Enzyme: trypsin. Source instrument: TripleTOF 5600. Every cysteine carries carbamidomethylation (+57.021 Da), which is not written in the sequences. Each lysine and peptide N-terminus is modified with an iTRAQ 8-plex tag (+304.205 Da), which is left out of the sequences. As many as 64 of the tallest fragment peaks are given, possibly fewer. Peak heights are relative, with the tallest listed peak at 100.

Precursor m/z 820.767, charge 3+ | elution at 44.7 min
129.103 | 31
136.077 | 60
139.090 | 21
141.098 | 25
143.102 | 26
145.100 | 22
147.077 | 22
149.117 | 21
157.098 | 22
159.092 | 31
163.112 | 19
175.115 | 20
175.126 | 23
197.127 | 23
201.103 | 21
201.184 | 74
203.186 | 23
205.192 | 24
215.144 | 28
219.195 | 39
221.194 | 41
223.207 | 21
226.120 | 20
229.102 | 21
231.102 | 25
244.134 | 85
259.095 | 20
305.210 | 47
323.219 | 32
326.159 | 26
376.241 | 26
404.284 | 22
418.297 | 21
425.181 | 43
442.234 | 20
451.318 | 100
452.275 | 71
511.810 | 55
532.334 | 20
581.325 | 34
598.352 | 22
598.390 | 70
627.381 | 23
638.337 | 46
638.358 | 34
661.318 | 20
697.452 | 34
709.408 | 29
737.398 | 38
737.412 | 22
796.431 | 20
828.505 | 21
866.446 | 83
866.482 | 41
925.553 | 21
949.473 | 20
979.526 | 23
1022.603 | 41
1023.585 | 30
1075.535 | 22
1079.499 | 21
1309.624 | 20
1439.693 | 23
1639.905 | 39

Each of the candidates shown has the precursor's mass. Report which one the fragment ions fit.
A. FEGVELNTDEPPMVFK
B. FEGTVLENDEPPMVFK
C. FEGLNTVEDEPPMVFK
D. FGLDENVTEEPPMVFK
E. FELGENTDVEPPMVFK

Answer: A

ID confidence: high
Peaks accounted for:
| m/z | ion |
|---|---|
| 305.210 | intact tag |
| 451.318 | y1 |
| 452.275 | b1 |
| 511.810 | y6²⁺ |
| 581.325 | b2 |
| 598.390 | y2 |
| 638.337 | b3 |
| 697.452 | y3 |
| 737.412 | b4 |
| 828.505 | y4 |
| 866.446 | b5 |
| 925.553 | y5 |
| 979.526 | b6 |
| 1022.603 | y6 |